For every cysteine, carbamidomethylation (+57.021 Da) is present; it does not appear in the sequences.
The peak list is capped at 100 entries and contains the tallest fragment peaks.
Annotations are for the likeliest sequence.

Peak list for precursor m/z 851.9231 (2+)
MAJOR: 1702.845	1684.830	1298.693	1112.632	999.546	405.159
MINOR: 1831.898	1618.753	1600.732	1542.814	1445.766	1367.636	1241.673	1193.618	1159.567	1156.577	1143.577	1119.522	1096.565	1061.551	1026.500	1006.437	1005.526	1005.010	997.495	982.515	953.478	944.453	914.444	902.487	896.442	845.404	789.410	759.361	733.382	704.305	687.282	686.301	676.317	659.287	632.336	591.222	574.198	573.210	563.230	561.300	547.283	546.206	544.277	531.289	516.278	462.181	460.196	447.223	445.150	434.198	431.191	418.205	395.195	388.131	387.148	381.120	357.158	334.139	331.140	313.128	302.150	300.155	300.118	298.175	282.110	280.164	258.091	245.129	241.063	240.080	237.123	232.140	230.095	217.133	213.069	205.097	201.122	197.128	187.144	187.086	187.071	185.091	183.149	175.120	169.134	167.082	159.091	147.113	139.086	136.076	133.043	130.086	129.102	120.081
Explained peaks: 175.120 is y1; 232.140 is y2; 434.198 is y4; 547.283 is y5; 789.410 is y7; 902.487 is y8; 999.546 is y9; 1112.632 is y10; 1241.673 is y11; 1298.693 is y12; 1445.766 is y13; 1542.814 is y14; 258.091 is b2; 405.159 is b3; 462.181 is b4; 591.222 is b5; 704.305 is b6; 914.444 is b8; 1156.577 is b10; 982.515 is y9-17; 240.080 is b2-18; 387.148 is b3-18; 573.210 is b5-18; 686.301 is b6-18; 133.043 is a1; 230.095 is a2; 563.230 is a5; 676.317 is a6; 1702.845 is p; 187.071 is internal GE; 201.122 is internal IS; 205.097 is internal FG; 217.133 is internal PF-28; 245.129 is internal PF; 300.155 is internal GEL; 302.150 is internal PFG; 334.139 is internal FGE; 431.191 is internal PFGE; 447.223 is internal FGEL; 544.277 is internal PFGEL; 120.081 is Imm-F
Assignment: CPFGELPLLEISDGR
Confidence: 99%
Mods: only the fixed ones; Calculated mass: 1701.8396 Da; Share of listed intensity explained: 67%

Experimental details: The specimen is from Nematostella vectensis. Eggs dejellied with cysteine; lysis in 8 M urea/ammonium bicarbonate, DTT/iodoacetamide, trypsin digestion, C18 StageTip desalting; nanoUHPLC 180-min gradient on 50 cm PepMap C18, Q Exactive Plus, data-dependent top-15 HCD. Protease used: trypsin. The peak lists were processed by MaxQuant, which moves fragments of known charge to their 1+ m/z.